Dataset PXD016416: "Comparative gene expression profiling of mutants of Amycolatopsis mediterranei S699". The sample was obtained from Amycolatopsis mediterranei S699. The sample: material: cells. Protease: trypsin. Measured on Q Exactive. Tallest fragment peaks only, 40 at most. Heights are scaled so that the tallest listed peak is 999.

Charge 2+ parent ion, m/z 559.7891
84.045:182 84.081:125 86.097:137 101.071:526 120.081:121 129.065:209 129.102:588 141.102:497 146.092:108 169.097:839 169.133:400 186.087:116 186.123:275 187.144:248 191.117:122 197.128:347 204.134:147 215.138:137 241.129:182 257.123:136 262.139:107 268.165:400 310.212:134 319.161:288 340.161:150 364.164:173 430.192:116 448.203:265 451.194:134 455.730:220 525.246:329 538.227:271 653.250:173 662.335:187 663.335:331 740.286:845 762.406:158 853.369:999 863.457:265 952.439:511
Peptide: AGQTVTIEGKD
Assignment confidence: 99%
Chemical formula: C46H79N13O19
Theoretical neutral mass: 1117.5615 Da
Intensity explained: 21%
Protein match: Succinate--CoA ligase [ADP-forming] subunit alpha (sucD, A0A9R0U686)
Species: Amycolatopsis mediterranei
Neutral mass: 1117.564 Da
Assigned peaks: y2 262.14; y3 319.16; y4 448.20; y6 662.34; b2 129.07; b3 257.12; y4-18 430.19; b4-18 340.16; a2 101.07; E-18 immonium 84.05; K-17 immonium 84.08; L/I immonium 86.10